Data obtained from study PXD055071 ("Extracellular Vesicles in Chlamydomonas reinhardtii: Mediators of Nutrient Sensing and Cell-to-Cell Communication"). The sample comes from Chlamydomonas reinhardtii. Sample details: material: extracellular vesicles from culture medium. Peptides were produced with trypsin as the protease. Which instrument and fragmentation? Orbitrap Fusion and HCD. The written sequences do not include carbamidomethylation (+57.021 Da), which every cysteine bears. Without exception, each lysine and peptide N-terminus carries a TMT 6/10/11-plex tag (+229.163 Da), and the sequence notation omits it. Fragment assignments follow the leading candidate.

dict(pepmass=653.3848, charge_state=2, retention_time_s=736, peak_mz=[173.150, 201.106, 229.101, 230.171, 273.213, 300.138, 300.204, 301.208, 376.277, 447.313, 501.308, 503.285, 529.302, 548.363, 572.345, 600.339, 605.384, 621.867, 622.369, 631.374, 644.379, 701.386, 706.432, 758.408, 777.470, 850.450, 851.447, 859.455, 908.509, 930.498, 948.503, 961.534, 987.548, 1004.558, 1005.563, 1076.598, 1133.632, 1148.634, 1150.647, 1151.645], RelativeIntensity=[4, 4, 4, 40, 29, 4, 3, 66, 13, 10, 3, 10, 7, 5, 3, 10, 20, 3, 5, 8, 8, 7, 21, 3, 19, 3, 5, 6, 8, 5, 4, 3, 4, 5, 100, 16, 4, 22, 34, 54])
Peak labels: internal-PM-CO at 201.106 | internal-PM at 229.101 | tag ion at 230.171 | a1 at 273.213 | internal-PMA at 300.138 | b1 at 301.208 | y1 at 376.277 | y2 at 447.313 | a3 at 501.308 | y8++ at 503.285 | b3 at 529.302 | y3 at 548.363 | a4 at 572.345 | b4 at 600.339 | y4 at 605.384 | precursor-H2O++ at 644.379 | b5 at 701.386 | y5 at 706.432 | b6 at 758.408 | y6 at 777.470 | b7 at 859.455 | y7 at 908.509 | b8 at 930.498 | y8-H2O at 987.548 | y8 at 1005.563
Putative IDs:
1) APMATGTAK 0.99
Modified residues: only the fixed ones
Molecular formula: C51[13C]8H102N12[15N]2O16S
Mass error: +1.7 ppm
Bond coverage: 8 of 8
Peptide ends: one end was not made by the enzyme